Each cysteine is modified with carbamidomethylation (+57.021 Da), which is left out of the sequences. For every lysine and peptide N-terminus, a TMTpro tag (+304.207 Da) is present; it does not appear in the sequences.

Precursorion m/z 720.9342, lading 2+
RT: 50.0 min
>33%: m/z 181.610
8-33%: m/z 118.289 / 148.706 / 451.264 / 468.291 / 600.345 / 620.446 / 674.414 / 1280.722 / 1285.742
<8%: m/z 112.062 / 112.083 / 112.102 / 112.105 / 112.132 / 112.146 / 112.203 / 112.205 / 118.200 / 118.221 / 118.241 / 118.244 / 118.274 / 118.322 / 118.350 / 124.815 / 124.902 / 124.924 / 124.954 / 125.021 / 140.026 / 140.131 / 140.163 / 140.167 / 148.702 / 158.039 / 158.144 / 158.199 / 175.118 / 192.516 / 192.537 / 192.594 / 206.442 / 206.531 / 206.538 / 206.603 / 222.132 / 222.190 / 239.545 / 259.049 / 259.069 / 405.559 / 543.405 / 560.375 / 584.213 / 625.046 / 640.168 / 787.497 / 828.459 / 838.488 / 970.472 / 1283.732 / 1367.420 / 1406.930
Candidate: ANIALWPPVR
Assignment confidence: 0.90
Elemental formula: C62[13C]7H110N16[15N]2O15
Theoretical neutral mass: 1439.8574 Da
Explained intensity: 8%
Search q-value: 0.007
Residues the ladder does not order: A1-I3, P7-V9
Identified fragments:
175.12: y1+
468.29: y4+
838.49: y7+
674.41: b4+
787.50: b5+
451.26: y4-NH3+

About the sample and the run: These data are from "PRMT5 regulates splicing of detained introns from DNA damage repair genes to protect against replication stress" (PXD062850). Derived from Homo sapiens. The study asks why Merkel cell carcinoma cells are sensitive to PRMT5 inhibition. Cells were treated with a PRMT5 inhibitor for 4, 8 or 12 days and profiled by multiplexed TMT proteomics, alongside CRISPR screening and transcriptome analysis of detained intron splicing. Experimental condition: material: Merkel cell carcinoma cells. Proteins were digested with trypsin. Instrument and fragmentation method: Orbitrap Eclipse, HCD.